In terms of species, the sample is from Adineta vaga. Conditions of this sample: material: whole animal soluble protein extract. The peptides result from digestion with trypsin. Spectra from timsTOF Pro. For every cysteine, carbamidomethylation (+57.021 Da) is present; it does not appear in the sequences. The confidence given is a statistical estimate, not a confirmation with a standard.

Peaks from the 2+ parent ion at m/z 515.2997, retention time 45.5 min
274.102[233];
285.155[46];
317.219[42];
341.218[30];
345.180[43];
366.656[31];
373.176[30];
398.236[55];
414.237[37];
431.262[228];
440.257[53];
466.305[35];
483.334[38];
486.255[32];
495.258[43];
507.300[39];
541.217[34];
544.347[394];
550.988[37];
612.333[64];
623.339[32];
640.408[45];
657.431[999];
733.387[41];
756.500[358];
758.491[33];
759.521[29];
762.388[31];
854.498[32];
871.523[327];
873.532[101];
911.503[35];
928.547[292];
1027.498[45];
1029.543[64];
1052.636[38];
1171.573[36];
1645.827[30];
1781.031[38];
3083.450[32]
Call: TGDVLLNGLK (prob. 99%)
Modified residues: none; Theoretical neutral mass: 1028.5866 Da; Precursor error: -1.7 ppm; Backbone bonds with an ion: 7 of 9; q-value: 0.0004; Protein: (S)-3-amino-2-methylpropionate transaminase (BJG266_LOCUS5102, A0A814UDM1); Residues: 399-408; Neutral mass: 1028.585 Da
Assigned peaks: 317.219 -> y3, 431.262 -> y4, 544.347 -> y5, 657.431 -> y6, 756.500 -> y7, 871.523 -> y8, 928.547 -> y9, 274.102 -> b3, 373.176 -> b4, 486.255 -> b5, 414.237 -> y4-NH3, 640.408 -> y6-NH3, 854.498 -> y8-NH3, 345.180 -> a4, 285.155 -> internal LNG, 341.218 -> internal LLN